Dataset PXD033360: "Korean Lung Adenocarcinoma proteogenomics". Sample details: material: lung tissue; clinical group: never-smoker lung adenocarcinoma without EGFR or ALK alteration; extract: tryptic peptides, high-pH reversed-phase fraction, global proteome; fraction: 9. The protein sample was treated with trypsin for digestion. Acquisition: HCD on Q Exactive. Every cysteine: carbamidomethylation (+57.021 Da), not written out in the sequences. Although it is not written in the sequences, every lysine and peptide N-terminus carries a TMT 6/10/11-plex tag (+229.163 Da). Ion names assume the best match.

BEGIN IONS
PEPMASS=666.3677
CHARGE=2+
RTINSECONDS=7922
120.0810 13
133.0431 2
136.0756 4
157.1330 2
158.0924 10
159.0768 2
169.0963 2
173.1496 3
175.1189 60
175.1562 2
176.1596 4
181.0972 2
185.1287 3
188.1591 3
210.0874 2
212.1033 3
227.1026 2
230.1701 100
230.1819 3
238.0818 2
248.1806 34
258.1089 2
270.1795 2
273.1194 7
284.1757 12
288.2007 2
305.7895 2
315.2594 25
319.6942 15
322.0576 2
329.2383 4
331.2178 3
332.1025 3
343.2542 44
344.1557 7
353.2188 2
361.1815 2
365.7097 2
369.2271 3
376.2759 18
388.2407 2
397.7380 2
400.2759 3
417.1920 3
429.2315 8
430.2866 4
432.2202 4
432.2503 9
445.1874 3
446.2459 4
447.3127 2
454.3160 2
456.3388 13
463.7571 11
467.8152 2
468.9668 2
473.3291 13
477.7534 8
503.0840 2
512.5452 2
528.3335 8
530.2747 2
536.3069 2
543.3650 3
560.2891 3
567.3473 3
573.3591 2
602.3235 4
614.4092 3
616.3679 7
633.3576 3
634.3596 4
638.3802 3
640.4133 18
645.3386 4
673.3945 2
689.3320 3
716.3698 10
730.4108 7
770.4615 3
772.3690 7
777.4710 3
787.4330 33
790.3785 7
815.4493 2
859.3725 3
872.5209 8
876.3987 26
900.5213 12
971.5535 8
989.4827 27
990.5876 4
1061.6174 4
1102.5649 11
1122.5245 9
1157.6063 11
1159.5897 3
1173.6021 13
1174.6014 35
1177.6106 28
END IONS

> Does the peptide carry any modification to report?
The answer is no.

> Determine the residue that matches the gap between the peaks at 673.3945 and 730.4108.
The gap equals 57.0163 and corresponds to glycine (G), which has a residue mass of 57.0215.

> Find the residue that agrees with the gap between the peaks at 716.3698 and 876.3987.
That is a gap of 160.0289, so it matches cysteine (C) with carbamidomethylation (residue mass 160.0306).

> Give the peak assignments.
{"y1": 175.1189, "y3": 361.1815, "y4": 432.2202, "y6": 602.3235, "y8": 716.3698, "y9": 876.3987, "y10": 989.4827, "b1": 343.2542, "b2": 456.3388, "b3": 616.3679, "b4": 673.3945, "b5": 730.4108, "b6": 787.4330, "b7": 900.5213, "b8": 971.5535, "y1-NH3": 158.0924, "y2-NH3": 273.1194, "y3-NH3": 344.1557, "y9-NH3": 859.3725, "a1": 315.2594, "a7": 872.5209, "AAD internal": 258.1089, "CGGG internal": 332.1025, "immonium C(cam)": 133.0431, "cleaved tag": 230.1701}

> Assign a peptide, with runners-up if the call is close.
LLCGGGIAADR (confidence 99%)

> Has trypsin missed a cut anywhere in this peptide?
No site was missed.